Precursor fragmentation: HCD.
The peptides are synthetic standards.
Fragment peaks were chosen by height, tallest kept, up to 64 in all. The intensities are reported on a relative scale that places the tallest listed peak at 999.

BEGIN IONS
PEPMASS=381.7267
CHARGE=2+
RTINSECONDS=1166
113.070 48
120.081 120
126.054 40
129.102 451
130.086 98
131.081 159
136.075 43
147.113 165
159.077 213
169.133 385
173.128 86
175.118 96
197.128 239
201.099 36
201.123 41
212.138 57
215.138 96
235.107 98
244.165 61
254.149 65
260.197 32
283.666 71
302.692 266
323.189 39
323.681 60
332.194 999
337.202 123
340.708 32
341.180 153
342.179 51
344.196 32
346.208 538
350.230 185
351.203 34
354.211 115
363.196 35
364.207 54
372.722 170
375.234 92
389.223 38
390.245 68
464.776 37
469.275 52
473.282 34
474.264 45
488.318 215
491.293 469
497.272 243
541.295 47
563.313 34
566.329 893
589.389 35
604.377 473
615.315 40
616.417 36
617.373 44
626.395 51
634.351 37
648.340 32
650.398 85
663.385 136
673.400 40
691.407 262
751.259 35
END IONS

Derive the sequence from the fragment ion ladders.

For precursor m/z 381.7267 and charge 2+: neutral mass 761.439 Da.

y ladder as read from the C-terminus, with water plus a proton (19.018) as the base:
y1 147.113: +128.095 = K
y3 390.245: +243.132 = a gap that fits D + K, or R + S (order open)
y4 491.293: +101.048 = T
y5 604.377: +113.084 = L/I
y6 691.407: +87.030 = S
Step from the final y ion to the whole peptide (MH+): 71.04 = A

That gives ASLT(243.132 Da)K; these steps do not settle the rest. Leu and Ile weigh the same, so both are written L.

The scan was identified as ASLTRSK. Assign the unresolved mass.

- RS: calculated 243.133, observed 243.132
The peptide's calculated mass is 761.440 Da.

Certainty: 0.99
Annotation: 129.10 -> y1-H2O; 130.09 -> y1-NH3; 131.08 -> a2; 147.11 -> y1; 159.08 -> b2; 244.17 -> a3; 254.15 -> b3-H2O; 302.69 -> y5^2; 337.20 -> y6-H2O^2; 346.21 -> y6^2; 372.72 -> precursor-H2O^2; 390.25 -> y3; 473.28 -> y4-H2O; 474.26 -> y4-NH3; 491.29 -> y4; 604.38 -> y5; 673.40 -> y6-H2O; 691.41 -> y6